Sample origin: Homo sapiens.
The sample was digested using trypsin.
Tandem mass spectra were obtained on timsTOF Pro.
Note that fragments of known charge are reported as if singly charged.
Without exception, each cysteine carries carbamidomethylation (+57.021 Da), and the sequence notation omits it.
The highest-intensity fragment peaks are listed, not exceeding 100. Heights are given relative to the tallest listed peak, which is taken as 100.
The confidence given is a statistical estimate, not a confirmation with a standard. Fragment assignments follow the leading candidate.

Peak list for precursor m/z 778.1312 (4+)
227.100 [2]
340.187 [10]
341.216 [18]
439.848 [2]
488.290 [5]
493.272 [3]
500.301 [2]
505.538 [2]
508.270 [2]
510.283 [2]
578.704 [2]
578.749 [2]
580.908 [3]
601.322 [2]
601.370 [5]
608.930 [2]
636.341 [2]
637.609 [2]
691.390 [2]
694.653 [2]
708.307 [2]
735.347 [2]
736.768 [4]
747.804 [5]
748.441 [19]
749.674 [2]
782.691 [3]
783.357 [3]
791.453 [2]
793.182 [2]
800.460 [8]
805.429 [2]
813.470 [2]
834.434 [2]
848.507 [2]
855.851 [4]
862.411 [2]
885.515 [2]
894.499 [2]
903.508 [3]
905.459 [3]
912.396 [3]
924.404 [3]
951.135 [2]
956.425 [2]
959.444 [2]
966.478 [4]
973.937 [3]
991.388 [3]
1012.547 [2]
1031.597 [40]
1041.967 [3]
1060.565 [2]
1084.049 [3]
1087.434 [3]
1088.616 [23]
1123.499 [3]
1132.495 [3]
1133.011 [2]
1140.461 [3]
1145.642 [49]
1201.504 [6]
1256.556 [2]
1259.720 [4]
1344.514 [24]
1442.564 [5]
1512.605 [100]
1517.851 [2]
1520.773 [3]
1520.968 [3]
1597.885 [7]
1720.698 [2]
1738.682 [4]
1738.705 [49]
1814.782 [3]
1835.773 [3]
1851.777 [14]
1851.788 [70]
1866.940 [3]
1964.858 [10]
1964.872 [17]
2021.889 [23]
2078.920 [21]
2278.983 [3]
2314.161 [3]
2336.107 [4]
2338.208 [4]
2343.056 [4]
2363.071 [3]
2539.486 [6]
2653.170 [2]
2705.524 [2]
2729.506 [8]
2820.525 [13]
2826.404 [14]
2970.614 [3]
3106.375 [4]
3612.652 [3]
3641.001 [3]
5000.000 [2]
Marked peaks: PEL internal 340.187 | y3 341.216 | y4 488.290 | y5 601.370 | b13-H2O++ 747.804 | y6 748.441 | b17-H2O++ 973.937 | y9 1031.597 | y20++ 1060.565 | b9 1087.434 | y10 1088.616 | b21-NH3++ 1123.499 | y11 1145.642 | b11 1344.514 | b13 1512.605 | y15 1597.885 | b15-H2O 1720.698 | b15 1738.705 | b16 1851.777 | b17 1964.872 | b18 2021.889 | b19 2078.920
Hits: {"SCDKTHTCPPCPAPELLGGPSVFLFPPK": "90%"}
Elemental formula: C139H213N35O40S3
Theoretical neutral mass: 3108.4871 Da
Explained intensity: 58%
Bond coverage: 13 of 27
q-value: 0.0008
Precursor neutral mass: 3108.496 Da
Order not fixed by the main ion series: S1-C8, P10-C11, P12-A13, P14-E15, P20-V22, P26-K28